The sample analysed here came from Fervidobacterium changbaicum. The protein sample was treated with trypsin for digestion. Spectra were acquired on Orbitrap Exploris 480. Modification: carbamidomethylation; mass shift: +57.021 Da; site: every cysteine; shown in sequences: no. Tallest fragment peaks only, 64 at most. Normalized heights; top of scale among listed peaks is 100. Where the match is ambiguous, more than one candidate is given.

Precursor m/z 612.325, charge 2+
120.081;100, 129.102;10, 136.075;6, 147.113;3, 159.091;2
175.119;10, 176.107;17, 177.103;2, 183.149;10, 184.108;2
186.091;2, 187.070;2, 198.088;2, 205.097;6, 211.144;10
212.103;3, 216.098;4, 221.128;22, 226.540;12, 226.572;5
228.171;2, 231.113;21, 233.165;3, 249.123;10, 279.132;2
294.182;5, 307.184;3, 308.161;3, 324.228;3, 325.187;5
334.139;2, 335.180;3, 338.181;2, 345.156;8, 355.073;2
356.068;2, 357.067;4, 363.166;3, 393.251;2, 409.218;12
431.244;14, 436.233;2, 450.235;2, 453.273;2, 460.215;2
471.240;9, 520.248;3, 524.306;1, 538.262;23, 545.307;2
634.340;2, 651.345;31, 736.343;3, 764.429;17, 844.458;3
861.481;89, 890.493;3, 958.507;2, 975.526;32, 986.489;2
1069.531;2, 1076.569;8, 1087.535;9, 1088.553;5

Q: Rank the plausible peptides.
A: FTNPLIEAYR
Conf.: 99%

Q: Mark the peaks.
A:
ion	m/z
y1 +R	175.119
y2 +Y	338.181
y3 +A	409.218
y4 +E	538.262
y5 +I	651.345
y6 +L	764.429
y7 +P	861.481
y7^2+	431.244
y8 +N	975.526
y9 +T	1076.569
b2 +FT	249.123
b3 +N	363.166
b4 +P	460.215
y4-H2O	520.248
y7-NH3	844.458
b2-H2O	231.113
b3-H2O	345.156
a2	221.128
internal-PL-CO	183.149
internal-NP-CO	184.108
internal-TN-H2O	198.088
internal-PL	211.144
internal-NP	212.103
internal-TN	216.098
internal-PLI	324.228
internal-NPL	325.187
internal-PLIE	453.273
internal-PLIEA	524.306
immonium F	120.081
immonium Y	136.075

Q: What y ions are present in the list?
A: y1, y2, y3, y4, y5, y6, y7, y8 and y9.

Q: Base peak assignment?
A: m/z 120.081 is due to immonium F, that is, the immonium ion of phenylalanine.

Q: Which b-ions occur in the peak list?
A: b2, b3 and b4.

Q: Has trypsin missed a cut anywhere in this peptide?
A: No site was missed.